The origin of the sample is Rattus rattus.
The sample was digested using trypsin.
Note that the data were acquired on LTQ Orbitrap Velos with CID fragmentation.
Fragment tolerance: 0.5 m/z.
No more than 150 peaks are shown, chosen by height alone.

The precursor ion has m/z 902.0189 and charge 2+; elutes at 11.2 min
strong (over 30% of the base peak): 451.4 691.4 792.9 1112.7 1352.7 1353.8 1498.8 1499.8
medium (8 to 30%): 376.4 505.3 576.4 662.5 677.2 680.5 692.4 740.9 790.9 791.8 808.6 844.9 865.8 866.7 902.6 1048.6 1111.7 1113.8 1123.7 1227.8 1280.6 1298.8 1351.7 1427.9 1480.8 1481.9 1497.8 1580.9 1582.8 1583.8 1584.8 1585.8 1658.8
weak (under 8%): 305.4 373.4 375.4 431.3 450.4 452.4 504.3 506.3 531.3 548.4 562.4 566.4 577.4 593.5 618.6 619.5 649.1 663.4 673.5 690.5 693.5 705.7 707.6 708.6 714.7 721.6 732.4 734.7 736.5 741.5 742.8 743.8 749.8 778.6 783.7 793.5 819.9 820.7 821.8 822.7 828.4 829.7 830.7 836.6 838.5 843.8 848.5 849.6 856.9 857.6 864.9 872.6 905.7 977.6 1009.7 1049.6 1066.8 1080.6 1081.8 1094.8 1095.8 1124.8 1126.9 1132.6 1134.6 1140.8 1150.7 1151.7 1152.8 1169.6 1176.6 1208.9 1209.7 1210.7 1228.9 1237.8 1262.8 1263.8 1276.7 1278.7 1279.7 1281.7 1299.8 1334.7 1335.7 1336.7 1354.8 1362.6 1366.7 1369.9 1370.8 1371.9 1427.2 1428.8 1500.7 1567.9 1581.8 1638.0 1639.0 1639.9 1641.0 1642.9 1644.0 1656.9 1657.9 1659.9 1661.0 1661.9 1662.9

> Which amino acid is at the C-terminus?
K, that is, lysine.

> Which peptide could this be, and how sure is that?
[+304.2054]-AEADK[+304.2054]NDK[+304.2054] (confidence 99%)

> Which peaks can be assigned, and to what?
b1+ 376.4, y1+ 451.4, y1+ isotope 452.4, b2+ 505.3, b2+ isotope 506.3, y2+ 566.4, b3+ 576.4, b3+ isotope 577.4, y3-H2O+ 662.5, b7++ 677.2, y3+ 680.5, b4+ 691.4, b4+ isotope 692.4, y4-H2O+ 1094.8, y4+ 1112.7, y4+ isotope 1113.8, b5+ 1123.7, b5+ isotope 1124.8, y5+ 1227.8, y5+ isotope 1228.9, b6+ 1237.8, y6+ 1298.8, y6+ isotope 1299.8, b7-H2O+ 1334.7, b7-NH3+ 1335.7, b7-NH3+ isotope 1336.7, b7+ 1352.7, b7+ isotope 1353.8, y7+ 1427.9, y7+ isotope 1428.8

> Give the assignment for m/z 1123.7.
m/z 1123.7 is assigned as b5+, that is, the first 5 residues (AEADK), charge 1+.